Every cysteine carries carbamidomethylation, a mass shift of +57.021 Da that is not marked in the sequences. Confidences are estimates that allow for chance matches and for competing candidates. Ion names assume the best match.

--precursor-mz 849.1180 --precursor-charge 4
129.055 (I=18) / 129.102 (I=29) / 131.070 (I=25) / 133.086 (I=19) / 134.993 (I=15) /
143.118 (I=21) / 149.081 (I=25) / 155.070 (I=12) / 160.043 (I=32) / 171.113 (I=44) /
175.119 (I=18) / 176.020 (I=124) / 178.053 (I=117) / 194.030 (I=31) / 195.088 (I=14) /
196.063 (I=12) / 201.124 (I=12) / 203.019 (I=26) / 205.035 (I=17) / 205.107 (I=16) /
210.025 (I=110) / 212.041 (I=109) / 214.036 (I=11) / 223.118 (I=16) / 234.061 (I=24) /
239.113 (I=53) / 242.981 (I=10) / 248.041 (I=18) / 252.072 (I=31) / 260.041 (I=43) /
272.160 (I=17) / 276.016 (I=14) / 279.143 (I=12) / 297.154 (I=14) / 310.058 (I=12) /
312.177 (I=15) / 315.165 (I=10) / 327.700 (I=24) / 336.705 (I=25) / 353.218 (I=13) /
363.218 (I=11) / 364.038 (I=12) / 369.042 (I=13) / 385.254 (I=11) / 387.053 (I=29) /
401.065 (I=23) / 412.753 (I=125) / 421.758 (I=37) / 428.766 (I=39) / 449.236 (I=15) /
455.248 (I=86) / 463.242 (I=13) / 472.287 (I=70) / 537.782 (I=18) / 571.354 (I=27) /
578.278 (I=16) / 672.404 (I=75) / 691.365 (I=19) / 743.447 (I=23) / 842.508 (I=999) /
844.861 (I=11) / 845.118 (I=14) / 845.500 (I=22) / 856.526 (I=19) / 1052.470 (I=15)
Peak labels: 175.12: y1 | 312.18: y2 | 449.24: y3 | 578.28: y4 | 691.37: y5 | 239.11: b2 | 844.86: p-NH3^4 | 845.12: p-NH3^4 M+1
Best match: THTGEKPYECDDCGKTFTQSCSLLEHHR, 60%
Neutral mass: 3392.443 Da

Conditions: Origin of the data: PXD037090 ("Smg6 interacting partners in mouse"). The sample was taken from Mus musculus. Recorded for this sample: material: testis lysate; treatment: immunoprecipitation with anti-SMG6. Proteins were subjected to digestion with trypsin. Run on LTQ Orbitrap Elite, fragmented with HCD.